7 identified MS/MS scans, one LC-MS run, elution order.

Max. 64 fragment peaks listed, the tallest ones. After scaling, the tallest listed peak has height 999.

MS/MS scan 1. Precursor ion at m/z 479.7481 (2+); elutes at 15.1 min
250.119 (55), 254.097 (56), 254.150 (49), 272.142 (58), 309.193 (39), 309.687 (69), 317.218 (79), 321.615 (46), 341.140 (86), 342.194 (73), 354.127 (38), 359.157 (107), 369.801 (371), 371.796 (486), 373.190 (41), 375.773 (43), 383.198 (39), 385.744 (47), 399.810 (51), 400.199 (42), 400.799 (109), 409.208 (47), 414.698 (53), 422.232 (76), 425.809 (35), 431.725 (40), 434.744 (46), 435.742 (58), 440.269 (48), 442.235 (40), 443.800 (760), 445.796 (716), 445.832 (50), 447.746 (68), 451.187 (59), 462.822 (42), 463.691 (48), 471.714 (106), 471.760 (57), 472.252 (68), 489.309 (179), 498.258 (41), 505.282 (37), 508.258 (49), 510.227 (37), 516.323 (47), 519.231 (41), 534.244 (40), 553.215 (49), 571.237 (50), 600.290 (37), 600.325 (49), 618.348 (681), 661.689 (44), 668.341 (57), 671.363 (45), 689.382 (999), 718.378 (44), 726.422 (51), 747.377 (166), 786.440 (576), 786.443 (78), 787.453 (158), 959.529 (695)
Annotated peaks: {"y3 +GLK": 317.218, "y5 +TA": 489.309, "y6 +E": 618.348, "y7 +A": 689.382, "y8 +P": 786.440, "y9 2+ +G": 422.232, "b4": 341.140, "b6 +ET": 571.237, "y6-H2O": 600.325, "y7-H2O": 671.363, "b6-H2O": 553.215, "int ETAG": 359.157}
Best hit: DGPAETAGLK
ID confidence: 99%

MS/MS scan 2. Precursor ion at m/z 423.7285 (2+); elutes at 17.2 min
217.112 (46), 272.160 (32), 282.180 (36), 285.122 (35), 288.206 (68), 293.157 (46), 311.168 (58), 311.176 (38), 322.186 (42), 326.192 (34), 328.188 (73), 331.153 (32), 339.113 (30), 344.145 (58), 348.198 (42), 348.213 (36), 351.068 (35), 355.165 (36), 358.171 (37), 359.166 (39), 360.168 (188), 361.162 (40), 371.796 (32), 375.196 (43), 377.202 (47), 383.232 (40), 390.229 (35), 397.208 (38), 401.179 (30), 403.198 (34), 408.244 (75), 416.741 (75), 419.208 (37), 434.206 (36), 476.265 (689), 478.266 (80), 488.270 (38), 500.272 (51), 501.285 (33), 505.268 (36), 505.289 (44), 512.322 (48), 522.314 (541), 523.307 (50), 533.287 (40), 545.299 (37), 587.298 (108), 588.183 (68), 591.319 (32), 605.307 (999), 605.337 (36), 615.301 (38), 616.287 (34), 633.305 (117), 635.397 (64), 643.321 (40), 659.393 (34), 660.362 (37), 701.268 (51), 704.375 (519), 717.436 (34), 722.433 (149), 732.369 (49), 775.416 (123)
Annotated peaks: {"y3 +MAR": 377.202, "y4 +V": 476.265, "y5 +E": 605.307, "y6 +V": 704.375, "y7 +A": 775.416, "y3-NH3": 360.168, "y5-H2O": 587.298, "int VEV": 328.188}
Best hit: AAVEVMAR
ID confidence: 99%

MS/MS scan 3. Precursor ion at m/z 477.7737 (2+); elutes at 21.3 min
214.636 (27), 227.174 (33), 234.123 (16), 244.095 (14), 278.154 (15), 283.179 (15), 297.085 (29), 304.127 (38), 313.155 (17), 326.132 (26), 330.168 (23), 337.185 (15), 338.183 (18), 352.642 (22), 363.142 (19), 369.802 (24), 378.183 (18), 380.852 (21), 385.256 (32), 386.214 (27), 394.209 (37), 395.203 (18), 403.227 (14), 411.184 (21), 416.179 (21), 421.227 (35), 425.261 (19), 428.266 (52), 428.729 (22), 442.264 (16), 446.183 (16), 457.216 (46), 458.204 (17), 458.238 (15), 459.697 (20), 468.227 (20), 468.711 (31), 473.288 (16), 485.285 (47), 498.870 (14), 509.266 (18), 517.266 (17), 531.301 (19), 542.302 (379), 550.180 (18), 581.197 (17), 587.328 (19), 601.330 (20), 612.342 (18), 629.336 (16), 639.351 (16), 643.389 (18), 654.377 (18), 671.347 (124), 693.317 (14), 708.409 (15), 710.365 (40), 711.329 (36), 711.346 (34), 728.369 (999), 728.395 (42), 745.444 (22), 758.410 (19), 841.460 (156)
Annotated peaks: {"y4": 428.266, "y5 +G": 485.285, "y6 +G": 542.302, "y7 +E": 671.347, "y8 +G": 728.369, "y9 +L": 841.460, "y9 2+": 421.227, "b2 +LL": 227.174, "y8-H2O": 710.365, "y8-NH3": 711.346, "b6-H2O": 509.266}
Best hit: LLGEGGPVGR
ID confidence: 99%

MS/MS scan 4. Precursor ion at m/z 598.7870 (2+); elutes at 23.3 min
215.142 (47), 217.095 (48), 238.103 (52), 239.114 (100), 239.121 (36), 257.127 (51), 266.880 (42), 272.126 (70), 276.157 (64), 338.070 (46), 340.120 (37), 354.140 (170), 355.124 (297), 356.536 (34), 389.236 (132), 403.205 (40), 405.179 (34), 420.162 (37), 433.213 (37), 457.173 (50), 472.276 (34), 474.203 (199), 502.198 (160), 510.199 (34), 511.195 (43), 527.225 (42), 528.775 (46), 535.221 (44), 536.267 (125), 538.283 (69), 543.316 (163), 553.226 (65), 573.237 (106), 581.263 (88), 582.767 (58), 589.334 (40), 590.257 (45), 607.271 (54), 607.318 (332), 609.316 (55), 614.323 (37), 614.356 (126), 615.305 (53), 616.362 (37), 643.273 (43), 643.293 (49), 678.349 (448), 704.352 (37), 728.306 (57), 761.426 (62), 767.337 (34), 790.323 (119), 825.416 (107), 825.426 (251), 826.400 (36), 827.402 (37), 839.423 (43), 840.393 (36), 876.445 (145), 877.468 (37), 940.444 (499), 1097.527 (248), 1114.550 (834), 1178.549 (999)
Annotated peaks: {"y2 +EK": 276.157, "y3 +I": 389.236, "y4 +M[Oxidation]": 536.267, "y5 +A": 607.318, "y6 +A": 678.349, "y7 +F": 825.416, "y8 +D": 940.444, "b2 +QQ": 257.127, "b5 +DFA": 590.257, "y4-CH4SO": 472.276, "y5-CH4SO": 543.316, "y8-CH4SO": 876.445, "b2-H2O": 239.114, "b3-H2O": 354.140, "b3-NH3": 355.124, "b4-NH3": 502.198, "b5-NH3": 573.237, "b6-H2O": 643.293, "b7-H2O": 790.323, "int DFAA": 405.179}
Best hit: QQDFAAM[Oxidation]IEK
ID confidence: 99%

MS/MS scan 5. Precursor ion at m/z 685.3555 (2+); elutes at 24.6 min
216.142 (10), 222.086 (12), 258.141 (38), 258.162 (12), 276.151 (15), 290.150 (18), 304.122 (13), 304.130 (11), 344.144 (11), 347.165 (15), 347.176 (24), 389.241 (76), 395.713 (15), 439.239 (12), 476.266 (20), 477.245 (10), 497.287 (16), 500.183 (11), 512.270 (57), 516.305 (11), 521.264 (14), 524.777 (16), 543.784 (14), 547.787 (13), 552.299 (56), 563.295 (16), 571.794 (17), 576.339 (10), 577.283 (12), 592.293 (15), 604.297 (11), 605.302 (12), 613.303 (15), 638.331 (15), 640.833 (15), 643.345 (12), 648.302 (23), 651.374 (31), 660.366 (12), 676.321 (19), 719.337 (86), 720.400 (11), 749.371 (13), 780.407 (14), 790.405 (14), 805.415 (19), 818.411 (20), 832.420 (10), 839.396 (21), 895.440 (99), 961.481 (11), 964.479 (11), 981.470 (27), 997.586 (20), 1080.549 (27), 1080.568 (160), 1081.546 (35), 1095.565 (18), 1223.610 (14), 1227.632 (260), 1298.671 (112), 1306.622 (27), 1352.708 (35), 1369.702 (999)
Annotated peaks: {"y2 +EK": 276.151, "y3 +L": 389.241, "y4 +Y": 552.299, "y5 +V": 651.374, "y6 +E": 780.407, "y7 +D": 895.440, "y8 2+ +K": 512.270, "y9 +G": 1080.549, "y10 +F": 1227.632, "y11 +A": 1298.671, "b3 +AAF": 290.150, "b4 +G": 347.176, "b7 +KDE": 719.337, "b8 +V": 818.411, "b9 +Y": 981.470, "b10 2+ +L": 547.787, "b11 +E": 1223.610, "y2-H2O": 258.141, "y10-H2O 2+": 605.302, "y11-H2O 2+": 640.833, "p": 1369.702, "int DEV": 344.144, "y9 isotope": 1081.546}
Best hit: AAFGKDEVYLEK
ID confidence: 99%

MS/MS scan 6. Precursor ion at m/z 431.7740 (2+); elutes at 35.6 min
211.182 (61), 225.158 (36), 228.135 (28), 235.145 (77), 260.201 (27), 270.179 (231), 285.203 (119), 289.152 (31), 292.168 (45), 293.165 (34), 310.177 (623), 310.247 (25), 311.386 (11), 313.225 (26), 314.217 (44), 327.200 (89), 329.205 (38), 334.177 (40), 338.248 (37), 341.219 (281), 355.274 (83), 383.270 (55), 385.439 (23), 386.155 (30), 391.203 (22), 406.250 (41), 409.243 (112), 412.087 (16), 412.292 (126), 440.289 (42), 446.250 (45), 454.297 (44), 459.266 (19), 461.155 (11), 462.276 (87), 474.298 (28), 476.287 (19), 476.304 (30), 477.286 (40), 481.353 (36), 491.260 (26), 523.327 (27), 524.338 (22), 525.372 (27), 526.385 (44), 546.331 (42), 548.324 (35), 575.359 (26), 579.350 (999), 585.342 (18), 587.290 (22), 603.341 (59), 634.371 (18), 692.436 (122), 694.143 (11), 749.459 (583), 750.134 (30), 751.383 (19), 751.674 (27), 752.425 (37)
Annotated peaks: {"y2 +YK": 310.177, "y3 +V": 409.243, "y5 +GL": 579.350, "y6 +I": 692.436, "y7 +G": 749.459, "b4": 341.219, "b5 +L": 454.297, "y2-H2O": 292.168, "a4": 313.225, "int GIG": 228.135}
Best hit: LGIGLVYK
ID confidence: 99%

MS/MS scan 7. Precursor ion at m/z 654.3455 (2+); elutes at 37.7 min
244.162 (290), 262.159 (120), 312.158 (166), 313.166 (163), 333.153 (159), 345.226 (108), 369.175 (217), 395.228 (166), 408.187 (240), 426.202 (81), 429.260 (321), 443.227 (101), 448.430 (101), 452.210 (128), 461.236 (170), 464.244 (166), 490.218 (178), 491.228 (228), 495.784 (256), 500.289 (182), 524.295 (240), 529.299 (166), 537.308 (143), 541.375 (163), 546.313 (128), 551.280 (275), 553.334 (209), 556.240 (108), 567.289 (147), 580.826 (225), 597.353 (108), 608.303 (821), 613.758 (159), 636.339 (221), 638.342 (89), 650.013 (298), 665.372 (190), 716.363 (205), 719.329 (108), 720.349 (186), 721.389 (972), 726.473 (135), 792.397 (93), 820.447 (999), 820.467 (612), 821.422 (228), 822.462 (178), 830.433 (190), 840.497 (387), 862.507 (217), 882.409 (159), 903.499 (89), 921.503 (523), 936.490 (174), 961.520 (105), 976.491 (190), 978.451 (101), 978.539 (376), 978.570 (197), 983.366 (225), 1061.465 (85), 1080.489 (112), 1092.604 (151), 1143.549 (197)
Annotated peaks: {"y4": 461.236, "y5 +F": 608.303, "y6 +I": 721.389, "y7 +V": 820.447, "y8 +T": 921.503, "y9 +G": 978.539, "y10 2+ +I": 546.313, "y4-H2O": 443.227, "y8-H2O": 903.499, "y10-H2O 2+": 537.308, "y11-H2O 2+": 580.826, "b3-H2O": 312.158, "b4-H2O": 369.175, "b11-H2O": 1143.549}
Best hit: ESIGTVIFGQEK
ID confidence: 99%

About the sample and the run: The origin of the sample is Brucella abortus. Recorded for this sample: material: cell lysate; extract: Strep-tag affinity pull-down of MpcA (MagStrep XT beads). The proteins underwent trypsin digestion. MS instrument: timsTOF Pro.